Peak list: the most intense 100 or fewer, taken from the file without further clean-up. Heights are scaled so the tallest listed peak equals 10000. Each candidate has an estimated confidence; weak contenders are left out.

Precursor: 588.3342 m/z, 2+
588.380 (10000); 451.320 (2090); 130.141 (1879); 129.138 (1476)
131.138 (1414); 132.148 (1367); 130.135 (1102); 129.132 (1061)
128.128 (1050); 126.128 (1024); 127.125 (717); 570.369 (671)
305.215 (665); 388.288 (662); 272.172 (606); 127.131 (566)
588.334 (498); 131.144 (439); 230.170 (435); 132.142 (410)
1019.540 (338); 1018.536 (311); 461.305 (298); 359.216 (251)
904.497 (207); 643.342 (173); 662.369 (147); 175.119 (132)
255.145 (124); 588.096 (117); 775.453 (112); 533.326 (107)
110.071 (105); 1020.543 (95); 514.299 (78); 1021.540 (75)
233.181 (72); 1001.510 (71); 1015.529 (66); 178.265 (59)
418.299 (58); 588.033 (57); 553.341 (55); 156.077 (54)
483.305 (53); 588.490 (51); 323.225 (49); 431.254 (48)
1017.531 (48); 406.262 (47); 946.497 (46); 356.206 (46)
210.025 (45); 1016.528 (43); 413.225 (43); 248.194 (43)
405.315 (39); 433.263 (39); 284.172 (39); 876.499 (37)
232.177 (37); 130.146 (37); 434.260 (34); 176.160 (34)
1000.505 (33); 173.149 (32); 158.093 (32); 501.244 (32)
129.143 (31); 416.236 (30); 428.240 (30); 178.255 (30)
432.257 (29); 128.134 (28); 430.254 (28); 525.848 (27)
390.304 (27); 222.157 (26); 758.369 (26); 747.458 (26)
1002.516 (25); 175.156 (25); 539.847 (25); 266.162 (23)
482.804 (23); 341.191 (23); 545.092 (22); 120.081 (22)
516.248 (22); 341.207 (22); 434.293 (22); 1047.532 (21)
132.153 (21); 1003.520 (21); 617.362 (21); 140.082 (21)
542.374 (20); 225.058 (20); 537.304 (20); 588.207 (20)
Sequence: [TMTpro]-IDELEPR [near certain]
Modifications: a TMTpro tag on the N-terminus; Precursor error: +1.7 ppm; Order not shown by the fragments: none
Peak identities:
reporter: 126.128
reporter: 127.125
reporter: 127.131
reporter: 128.128
reporter: 128.134
reporter: 129.132
reporter: 129.138
reporter: 129.143
reporter: 130.135
reporter: 130.141
reporter: 130.146
reporter: 131.138
reporter: 131.144
reporter: 132.142
reporter: 132.148
reporter: 132.153
y1-NH3: 158.093
y1: 175.119
y2-NH3: 255.145
y2: 272.172
tag ion: 305.215
a1: 390.304
b1: 418.299
y4: 514.299
b2: 533.326
parent++: 588.334
y5: 643.342
b3: 662.369
a4: 747.458
y6: 758.369
b4: 775.453
a5: 876.499
b5: 904.497

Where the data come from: Organism of origin: Mus musculus. Experimental condition: material: heart. Protease used: trypsin. Instrument: Orbitrap Fusion Lumos (fragmentation by HCD).